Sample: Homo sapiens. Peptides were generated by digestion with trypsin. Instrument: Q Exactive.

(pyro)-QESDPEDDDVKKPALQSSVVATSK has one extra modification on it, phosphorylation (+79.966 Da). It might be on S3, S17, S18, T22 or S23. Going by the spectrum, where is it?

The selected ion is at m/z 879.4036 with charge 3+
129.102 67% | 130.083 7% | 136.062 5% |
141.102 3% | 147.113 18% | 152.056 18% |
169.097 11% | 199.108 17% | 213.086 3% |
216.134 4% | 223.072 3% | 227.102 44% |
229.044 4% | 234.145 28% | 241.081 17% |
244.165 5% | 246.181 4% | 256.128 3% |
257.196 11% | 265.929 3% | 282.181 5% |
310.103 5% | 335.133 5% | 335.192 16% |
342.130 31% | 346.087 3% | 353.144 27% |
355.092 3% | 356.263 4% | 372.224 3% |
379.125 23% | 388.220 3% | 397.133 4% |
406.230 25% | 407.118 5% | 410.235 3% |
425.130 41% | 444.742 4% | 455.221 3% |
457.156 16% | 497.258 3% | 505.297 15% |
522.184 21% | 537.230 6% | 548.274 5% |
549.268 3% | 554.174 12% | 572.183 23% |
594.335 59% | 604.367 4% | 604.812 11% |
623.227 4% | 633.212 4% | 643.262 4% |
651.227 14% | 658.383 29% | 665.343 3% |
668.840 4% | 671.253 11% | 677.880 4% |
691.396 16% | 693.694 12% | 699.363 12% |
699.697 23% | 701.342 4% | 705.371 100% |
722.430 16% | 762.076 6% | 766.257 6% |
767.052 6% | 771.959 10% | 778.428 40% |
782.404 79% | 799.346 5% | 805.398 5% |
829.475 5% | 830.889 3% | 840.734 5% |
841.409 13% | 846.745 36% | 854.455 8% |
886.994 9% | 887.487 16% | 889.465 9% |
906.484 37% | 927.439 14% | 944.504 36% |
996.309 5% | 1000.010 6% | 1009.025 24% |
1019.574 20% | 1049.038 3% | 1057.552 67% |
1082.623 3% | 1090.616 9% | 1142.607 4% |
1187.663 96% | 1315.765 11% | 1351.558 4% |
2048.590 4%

It is on S3, making the peptide (pyro)-QES(ph)DPEDDDVKKPALQSSVVATSK. Judged by y(12)++ at 594.335, y(20)++ at 1057.552 and y(12)+ at 1187.663, the fit is to S3 and not to S17. y(12)++ at 594.335, y(20)++ at 1057.552 and y(12)+ at 1187.663 will fit S3 but will not fit S18. Fits S3, not T22: y(12)++ at 594.335, y(20)++ at 1057.552 and y(12)+ at 1187.663.

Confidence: 0.99
Peak identities: y(1)-H2O+ 129.102; internal PA-CO 141.102; y(1)+ 147.113; internal PA 169.097; internal PE-CO 199.108; a(2)+ 213.086; y(2)-H2O+ 216.134; b(2)-H2O+ 223.072; internal PE 227.102; y(2)+ 234.145; b(2)+ 241.081; internal KK 257.196; internal PAL 282.181; b(3)-H3PO4+ 310.103; y(3)+ 335.192; internal DPE 342.130; internal DDD 346.087; internal VKK 356.263; y(4)-H2O+ 388.220; y(4)+ 406.230; b(4)-H3PO4+ 425.130; y(9)-H2O++ 444.742; internal DPED 457.156; y(5)+ 505.297; b(5)-H3PO4+ 522.184; internal PEDDD 572.183; y(12)++ 594.335; y(6)+ 604.367; b(6)-H3PO4+ 651.227; y(13)++ 658.383; internal PEDDDV 671.253; y(7)+ 691.396; y(14)++ 722.430; b(7)-H3PO4+ 766.257; y(15)++ 771.959; y(8)+ 778.428; y(16)++ 829.475; precursor-H3PO4+++ 846.745; y(17)++ 886.994; y(9)-NH3+ 889.465; y(9)+ 906.484; y(18)++ 944.504; b(9)-H3PO4+ 996.309; y(19)-H2O++ 1000.010; y(19)++ 1009.025; y(10)+ 1019.574; y(20)-NH3++ 1049.038; y(20)++ 1057.552; y(11)+ 1090.616; y(12)+ 1187.663; y(13)+ 1315.765; b(12)-H3PO4+ 1351.558